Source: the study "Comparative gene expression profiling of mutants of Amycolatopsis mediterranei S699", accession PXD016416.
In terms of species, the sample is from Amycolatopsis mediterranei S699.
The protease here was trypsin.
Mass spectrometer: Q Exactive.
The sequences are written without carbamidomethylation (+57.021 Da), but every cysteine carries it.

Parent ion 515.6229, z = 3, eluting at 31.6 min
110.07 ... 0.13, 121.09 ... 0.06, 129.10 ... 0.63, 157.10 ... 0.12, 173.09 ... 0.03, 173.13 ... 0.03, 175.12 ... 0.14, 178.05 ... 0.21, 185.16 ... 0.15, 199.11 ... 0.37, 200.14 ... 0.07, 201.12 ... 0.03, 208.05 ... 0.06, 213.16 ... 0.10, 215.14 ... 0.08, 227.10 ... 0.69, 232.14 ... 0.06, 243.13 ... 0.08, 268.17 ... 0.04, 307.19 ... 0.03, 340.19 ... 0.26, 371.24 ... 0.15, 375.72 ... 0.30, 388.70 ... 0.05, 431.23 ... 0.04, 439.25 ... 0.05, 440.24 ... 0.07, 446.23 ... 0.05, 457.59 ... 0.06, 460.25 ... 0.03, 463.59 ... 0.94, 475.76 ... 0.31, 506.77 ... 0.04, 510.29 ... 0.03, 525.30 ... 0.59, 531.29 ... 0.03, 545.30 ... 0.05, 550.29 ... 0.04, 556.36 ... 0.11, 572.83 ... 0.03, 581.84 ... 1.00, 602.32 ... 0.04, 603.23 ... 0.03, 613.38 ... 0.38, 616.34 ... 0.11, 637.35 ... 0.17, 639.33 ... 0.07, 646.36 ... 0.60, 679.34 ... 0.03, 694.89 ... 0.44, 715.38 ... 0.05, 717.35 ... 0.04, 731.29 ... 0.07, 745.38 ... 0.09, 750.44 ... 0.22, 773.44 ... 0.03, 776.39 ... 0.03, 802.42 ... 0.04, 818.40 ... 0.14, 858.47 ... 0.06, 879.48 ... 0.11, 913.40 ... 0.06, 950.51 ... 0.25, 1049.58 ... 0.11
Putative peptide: GVPEIVAEHGGKPVR
Match probability: 0.99
Modified residues: none
Monoisotopic mass: 1543.8471 Da
Error: -0.1 ppm
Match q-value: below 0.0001
Source protein: Phosphomannomutase/phosphoglucomutase (manB, A0A9R0P5H0)
Taxon: Amycolatopsis mediterranei
Labelled peaks:
ion	m/z
y1	175.12
y3	371.24
y5	556.36
y6	613.38
y6^2+	307.19
y7	750.44
y7^2+	375.72
y8	879.48
y8^2+	440.24
y9	950.51
y9^2+	475.76
y10	1049.58
y10^2+	525.30
y11^2+	581.84
y12^2+	646.36
y13^2+	694.89
y13^3+	463.59
b2	157.10
y8-H2O^2+	431.23
y11-H2O^2+	572.83
y12-H2O^2+	637.35
a2	129.10
internal IV-CO	185.16
internal PE-CO	199.11
internal IV	213.16
internal EI-CO	215.14
internal PE	227.10
internal EI	243.13
internal PEI	340.19
internal VPEI	439.25
internal PEIVAE	639.33
imm. H	110.07